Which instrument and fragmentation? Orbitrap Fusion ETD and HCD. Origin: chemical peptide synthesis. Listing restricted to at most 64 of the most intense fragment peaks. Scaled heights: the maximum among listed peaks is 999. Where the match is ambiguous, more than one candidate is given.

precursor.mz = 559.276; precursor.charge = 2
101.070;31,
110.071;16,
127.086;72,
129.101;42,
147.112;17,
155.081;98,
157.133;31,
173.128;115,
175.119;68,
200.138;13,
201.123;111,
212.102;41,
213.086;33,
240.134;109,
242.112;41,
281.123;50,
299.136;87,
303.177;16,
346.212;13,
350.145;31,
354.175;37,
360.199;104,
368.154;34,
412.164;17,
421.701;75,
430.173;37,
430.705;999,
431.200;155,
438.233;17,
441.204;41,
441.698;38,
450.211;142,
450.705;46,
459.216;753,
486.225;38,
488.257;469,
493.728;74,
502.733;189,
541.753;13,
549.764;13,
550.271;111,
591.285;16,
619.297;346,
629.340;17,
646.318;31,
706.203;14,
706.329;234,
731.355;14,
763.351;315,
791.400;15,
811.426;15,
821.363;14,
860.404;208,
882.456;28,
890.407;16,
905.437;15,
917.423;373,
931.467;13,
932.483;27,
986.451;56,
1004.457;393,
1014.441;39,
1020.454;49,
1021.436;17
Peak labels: 101.070 [imm. Q] | 127.086 [internal GP-CO] | 155.081 [internal GP] | 173.128 [a(2)+] | 175.119 [y(1)+] | 201.123 [b(2)+] | 212.102 [internal GPG] | 240.134 [b(3)-H2O+] | 242.112 [internal SGP] | 299.136 [internal SGPG] | 303.177 [y(2)+] | 360.199 [y(3)+] | 421.701 [y(9)-H2O++] | 430.173 [internal PGSMG] | 430.705 [y(9)++] | 431.200 [y(9)++ iso1] | 450.211 [y(10)-H2O++] | 450.705 [y(10)-NH3++] | 459.216 [y(10)++] | 488.257 [y(5)+] | 493.728 [y(11)-H2O++] | 502.733 [y(11)++] | 550.271 [parent-H2O++] | 619.297 [y(6)+] | 706.329 [y(7)+] | 763.351 [y(8)+] | 860.404 [y(9)+] | 917.423 [y(10)+] | 986.451 [y(11)-H2O+] | 1004.457 [y(11)+]
Interpretation: ISGPGSMGAGQR
Reliability: firm
Close rivals: -
Modified residues: none
Intensity explained: 88%
Bonds covered: 10 of 11
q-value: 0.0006
Precursor neutral mass: 1116.537 Da
Order not shown by the fragments: G8-A9